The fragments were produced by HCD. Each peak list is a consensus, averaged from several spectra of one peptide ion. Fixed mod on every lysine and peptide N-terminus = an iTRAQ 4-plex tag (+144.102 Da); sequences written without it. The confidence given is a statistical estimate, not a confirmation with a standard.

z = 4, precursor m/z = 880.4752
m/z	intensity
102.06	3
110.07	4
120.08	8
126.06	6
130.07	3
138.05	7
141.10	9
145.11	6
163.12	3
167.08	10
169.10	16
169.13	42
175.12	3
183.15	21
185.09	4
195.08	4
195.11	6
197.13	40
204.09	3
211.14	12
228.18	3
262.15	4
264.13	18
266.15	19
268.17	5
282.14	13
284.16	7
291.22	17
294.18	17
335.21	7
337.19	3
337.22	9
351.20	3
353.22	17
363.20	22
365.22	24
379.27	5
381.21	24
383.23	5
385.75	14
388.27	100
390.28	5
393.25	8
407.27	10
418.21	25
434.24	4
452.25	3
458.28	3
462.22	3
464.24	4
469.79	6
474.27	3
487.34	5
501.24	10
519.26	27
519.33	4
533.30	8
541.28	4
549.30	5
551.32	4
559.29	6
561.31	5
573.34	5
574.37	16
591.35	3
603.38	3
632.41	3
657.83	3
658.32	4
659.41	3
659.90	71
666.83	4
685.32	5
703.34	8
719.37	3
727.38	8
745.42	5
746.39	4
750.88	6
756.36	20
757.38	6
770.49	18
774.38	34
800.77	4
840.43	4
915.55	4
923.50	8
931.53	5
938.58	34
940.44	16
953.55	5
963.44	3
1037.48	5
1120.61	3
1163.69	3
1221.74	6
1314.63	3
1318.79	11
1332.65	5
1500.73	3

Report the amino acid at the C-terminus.
Lysine (K)

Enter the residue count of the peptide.
33 residues long.

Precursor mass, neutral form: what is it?
With 1.00728 as the proton mass, (m/z − 1.00728) × 4 = 3517.872 Da.

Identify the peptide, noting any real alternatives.
SADTPSAPS[Phospho]PPPTPAPVPVPLPPSVPAPVSVPK
ID confidence: high, 95%

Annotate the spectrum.
141.10 (int. AP-CO), 145.11 (cleaved tag), 167.08 (int. PS-H2O), 169.10 (int. AP), 169.13 (int. PV-CO), 183.15 (int. PL-CO), 185.09 (int. PS), 195.11 (int. PP), 197.13 (int. PV), 211.14 (int. PL), 264.13 (int. PPS-H2O), 266.15 (int. PAP), 268.17 (int. APV), 282.14 (int. PPS), 284.16 (int. PSV), 291.22 (y1), 294.18 (int. PVP), 337.22 (y5++), 365.22 (int. PAPV), 381.21 (int. PPSV), 383.23 (int. PVSV), 385.75 (y6++), 388.27 (y2), 393.25 (int. PVPV), 407.27 (int. PVPL), 418.21 (b3), 452.25 (int. PSVPA), 464.24 (int. PPTPA), 469.79 (y8++), 487.34 (y3), 501.24 (b4-H2O), 519.26 (b4), 519.33 (y9++), 549.30 (int. PPSVPA), 551.32 (int. PAPVSV), 561.31 (int. PPPTPA), 574.37 (y4), 591.35 (int. PLPPSV), 603.38 (int. PVPVPL), 659.90 (y12++), 703.34 (b6), 746.39 (a7), 756.36 (b7-H2O), 770.49 (y6), 774.38 (b7), 938.58 (y8), 940.44 (b9-H3PO4), 1221.74 (y11), 1318.79 (y12), 1332.65 (b13-H3PO4)

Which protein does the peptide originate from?
Epidermal growth factor receptor kinase substrate 8 (Eps8, Q08509), residues 616 to 648.

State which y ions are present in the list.
y1, y2, y3, y4, y5, y6, y8, y9, y11 and y12.